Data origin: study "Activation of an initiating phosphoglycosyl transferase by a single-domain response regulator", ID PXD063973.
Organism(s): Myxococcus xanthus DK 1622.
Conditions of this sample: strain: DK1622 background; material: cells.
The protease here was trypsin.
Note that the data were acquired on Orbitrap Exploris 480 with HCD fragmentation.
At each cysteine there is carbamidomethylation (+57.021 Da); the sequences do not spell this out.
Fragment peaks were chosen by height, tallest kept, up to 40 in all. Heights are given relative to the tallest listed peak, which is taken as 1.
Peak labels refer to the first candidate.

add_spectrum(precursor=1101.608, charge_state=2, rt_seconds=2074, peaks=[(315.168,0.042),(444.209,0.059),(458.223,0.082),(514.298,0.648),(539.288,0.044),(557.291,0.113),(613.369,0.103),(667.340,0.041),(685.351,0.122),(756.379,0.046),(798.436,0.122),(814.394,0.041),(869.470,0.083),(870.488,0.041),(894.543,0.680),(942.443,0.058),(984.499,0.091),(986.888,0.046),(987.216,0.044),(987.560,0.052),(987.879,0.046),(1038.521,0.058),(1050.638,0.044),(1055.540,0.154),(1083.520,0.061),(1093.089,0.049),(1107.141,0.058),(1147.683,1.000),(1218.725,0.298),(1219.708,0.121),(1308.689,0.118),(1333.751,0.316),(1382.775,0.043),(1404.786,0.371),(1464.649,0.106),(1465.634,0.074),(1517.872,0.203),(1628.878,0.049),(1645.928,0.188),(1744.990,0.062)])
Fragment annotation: int. SQV (315.168) | int. ESQV (444.209) | b(4) (458.223) | y(4) (514.298) | b(5)-H2O (539.288) | b(5) (557.291) | y(5) (613.369) | b(6)-H2O (667.340) | b(6) (685.351) | b(7) (798.436) | b(8) (869.470) | y(8) (894.543) | b(9) (984.499) | b(10)-NH3 (1038.521) | y(10) (1050.638) | b(10) (1055.540) | prec-NH3^2 (1093.089) | y(11) (1147.683) | y(12) (1218.725) | b(13) (1308.689) | y(13) (1333.751) | y(14) (1404.786) | y(15) (1517.872) | y(16)-NH3 (1628.878) | y(16) (1645.928) | y(17) (1744.990)
Assignment: IESQVQLADAPGVPALVPLER
Probability correct: 99%
Modifications: none
Theoretical neutral mass: 2201.2056 Da
Intensity explained: 86%
From protein: Non-ribosomal peptide synthetase/polyketide synthase (MXAN_3779, Q1D5W2)
Taxon: Myxococcus xanthus
Measured neutral mass: 2201.201 Da
Stretches of unproven order: I1-Q4, G12-V13, P14-L16, P18-R21